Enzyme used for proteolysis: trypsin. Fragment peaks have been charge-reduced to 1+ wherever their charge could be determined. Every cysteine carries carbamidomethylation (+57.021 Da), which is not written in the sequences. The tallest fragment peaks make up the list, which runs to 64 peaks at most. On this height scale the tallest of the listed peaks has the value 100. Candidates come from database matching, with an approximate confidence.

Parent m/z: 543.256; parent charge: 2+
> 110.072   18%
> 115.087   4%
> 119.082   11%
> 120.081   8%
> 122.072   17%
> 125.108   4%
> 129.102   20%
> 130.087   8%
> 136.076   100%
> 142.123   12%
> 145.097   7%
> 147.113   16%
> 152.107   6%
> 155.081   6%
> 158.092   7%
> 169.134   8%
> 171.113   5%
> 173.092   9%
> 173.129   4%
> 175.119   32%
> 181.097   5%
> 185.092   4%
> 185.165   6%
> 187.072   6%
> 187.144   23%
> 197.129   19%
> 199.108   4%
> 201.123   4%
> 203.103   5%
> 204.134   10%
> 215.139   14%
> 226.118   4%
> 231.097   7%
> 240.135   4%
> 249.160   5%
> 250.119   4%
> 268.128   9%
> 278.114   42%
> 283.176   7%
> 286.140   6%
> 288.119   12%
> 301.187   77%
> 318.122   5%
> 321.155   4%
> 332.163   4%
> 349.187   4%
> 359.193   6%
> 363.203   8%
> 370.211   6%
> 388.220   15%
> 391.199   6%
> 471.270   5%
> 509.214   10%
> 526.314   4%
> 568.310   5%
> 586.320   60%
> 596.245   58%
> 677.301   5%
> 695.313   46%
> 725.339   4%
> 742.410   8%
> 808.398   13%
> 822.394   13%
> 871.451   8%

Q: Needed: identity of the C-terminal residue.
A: Arginine, R.

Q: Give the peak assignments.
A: imm(Y) (136.076) | y1-NH3+ (158.092) | y1+ (175.119) | a3+ (250.119) | b3+ (278.114) | y2-NH3+ (318.122) | a4+ (363.203) | b4+ (391.199) | y4+ (509.214) | y5+ (596.245) | y6-H2O+ (677.301) | y6+ (695.313) | y7+ (808.398)

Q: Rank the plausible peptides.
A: GGYLVSSSCR
Confidence: near certain, 99%
Close rivals: none

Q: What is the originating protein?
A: Seipin (LOC118277023, A0A9R0DFK5, Spodoptera frugiperda), residues 154 to 163; the same sequence is also encoded elsewhere (other genes: 2).

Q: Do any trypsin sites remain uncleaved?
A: The peptide contains none.

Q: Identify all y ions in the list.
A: y1, y4, y5, y6 and y7.